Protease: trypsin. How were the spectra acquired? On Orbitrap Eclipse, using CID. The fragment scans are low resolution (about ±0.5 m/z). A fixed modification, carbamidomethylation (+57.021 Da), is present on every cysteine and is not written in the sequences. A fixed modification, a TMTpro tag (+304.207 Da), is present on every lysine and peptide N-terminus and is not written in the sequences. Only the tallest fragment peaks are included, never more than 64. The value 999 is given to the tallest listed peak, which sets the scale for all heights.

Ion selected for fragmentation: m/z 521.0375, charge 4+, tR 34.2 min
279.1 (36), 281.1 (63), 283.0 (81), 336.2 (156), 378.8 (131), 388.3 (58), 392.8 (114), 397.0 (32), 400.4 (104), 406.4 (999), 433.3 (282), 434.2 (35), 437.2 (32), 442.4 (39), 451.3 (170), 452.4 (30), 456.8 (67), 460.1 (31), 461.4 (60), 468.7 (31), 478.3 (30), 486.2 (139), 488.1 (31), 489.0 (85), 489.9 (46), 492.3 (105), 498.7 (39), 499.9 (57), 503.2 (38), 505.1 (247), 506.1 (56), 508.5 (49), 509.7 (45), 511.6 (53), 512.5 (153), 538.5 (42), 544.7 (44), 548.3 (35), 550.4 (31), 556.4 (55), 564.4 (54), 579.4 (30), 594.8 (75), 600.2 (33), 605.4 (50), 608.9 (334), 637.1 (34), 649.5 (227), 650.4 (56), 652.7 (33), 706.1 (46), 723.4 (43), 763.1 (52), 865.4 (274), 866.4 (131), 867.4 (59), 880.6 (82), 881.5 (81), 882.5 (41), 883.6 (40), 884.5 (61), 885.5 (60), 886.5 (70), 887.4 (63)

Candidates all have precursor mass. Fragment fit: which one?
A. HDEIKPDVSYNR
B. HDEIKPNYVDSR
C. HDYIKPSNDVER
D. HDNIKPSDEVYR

Answer: D
b and y ions matched to peaks: 6 for A, 5 for B, 4 for C and 14 for D.

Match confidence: probable, 95%
Fragment matches: 406.4 = b5^3, 608.9 = b5^2, 433.3 = y7^2 or y8^3, 865.4 = y7, 649.5 = y8^2, 336.2 = b3^2, 866.4 = y7 isotope, 392.8 = b4^2, 442.4 = b1, 437.2 = y3